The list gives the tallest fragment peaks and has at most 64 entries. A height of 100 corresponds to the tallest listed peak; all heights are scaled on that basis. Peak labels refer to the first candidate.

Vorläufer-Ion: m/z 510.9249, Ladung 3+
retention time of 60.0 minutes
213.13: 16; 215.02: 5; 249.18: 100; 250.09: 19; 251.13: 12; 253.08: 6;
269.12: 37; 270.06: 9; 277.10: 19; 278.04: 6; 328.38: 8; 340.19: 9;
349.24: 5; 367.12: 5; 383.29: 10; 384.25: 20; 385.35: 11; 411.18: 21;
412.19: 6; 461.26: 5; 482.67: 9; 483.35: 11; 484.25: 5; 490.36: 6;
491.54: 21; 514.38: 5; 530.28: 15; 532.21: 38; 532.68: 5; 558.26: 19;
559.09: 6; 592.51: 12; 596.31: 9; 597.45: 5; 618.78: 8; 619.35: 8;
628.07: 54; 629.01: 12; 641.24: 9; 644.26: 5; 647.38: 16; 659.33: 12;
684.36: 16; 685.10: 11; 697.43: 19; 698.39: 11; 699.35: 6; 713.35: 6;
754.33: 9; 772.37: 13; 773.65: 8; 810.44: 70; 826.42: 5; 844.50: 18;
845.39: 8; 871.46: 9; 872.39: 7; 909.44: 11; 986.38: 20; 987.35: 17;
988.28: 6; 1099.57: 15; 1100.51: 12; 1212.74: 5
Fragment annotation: 249.18 [a2], 269.12 [y2], 277.10 [b2], 340.19 [y6-H2O^2], 349.24 [y6^2], 384.25 [y3], 483.35 [y4], 491.54 [y8^2], 532.21 [b5-H2O], 592.51 [y10^2], 596.31 [y5], 618.78 [y11-H2O^2], 628.07 [y11^2], 684.36 [y12^2], 697.43 [y6], 698.39 [y6 13C], 826.42 [y7-H2O], 844.50 [y7], 845.39 [y7 13C]
Candidate: YLASDHFTLVDLH
Conf.: 99%
Elemental formula: C71H103N17O21; Explained intensity: 46%; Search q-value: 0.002; Source protein: Glutathione S-transferase F6 (GSTF6, P42760); Organism: Arabidopsis thaliana; Order not fixed by the main ion series: S4-D5, L12-H13

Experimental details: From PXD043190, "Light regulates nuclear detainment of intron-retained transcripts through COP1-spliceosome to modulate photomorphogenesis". The biological material was derived from Arabidopsis thaliana. Protein digestion was performed with trypsin. Acquired on Orbitrap Fusion with HCD. Fragments were measured at unit resolution, so match them within 0.5 m/z.